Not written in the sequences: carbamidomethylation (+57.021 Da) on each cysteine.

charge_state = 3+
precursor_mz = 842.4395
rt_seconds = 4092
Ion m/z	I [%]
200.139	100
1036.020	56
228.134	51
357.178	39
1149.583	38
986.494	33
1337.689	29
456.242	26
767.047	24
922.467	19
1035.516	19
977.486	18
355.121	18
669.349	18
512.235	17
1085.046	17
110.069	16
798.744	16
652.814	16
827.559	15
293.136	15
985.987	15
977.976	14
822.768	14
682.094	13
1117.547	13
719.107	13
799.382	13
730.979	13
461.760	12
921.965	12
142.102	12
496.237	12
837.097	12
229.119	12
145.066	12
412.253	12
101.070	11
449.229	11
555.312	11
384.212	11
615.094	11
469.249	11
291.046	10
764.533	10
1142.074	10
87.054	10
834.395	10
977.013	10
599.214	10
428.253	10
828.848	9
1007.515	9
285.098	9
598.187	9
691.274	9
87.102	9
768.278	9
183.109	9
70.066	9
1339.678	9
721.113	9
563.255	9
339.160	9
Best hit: NIEVVQGADVYPASQQMLIHQGK (90%)
Modified residues: none
Chemical formula: C110H177N31O35S
Precursor mass error: +8.8 ppm
Cleavages seen: 7 of 22
Observed mass: 2524.297 Da
Ion assignments: y4 (469.249), y12 (1337.689), y12^2+ (669.349), y17^2+ (921.965), y18^2+ (985.987), y19^2+ (1035.516), y20^2+ (1085.046), y21^2+ (1149.583), b2 (228.134), b3 (357.178), b4 (456.242), b5 (555.312), y18-17^2+ (977.486), b3-18 (339.160), b10-18 (1007.515), a1 (87.054), a2 (200.139), internal-EV (229.119), imm P (70.066), imm Q (101.070), imm H (110.069), y17^2+ iso1 (922.467), y18^2+ iso1 (986.494)

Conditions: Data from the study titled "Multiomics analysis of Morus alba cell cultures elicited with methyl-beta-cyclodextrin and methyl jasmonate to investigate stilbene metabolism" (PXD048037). The sample under study is from Morus alba. Sample details: material: suspension culture cells; extract: total protein, phenol extraction, tryptic digest. Peptides were produced with trypsin as the protease. The measurements used 6550 iFunnel Q-TOF LC/MS as the mass spectrometer and CID for fragmentation.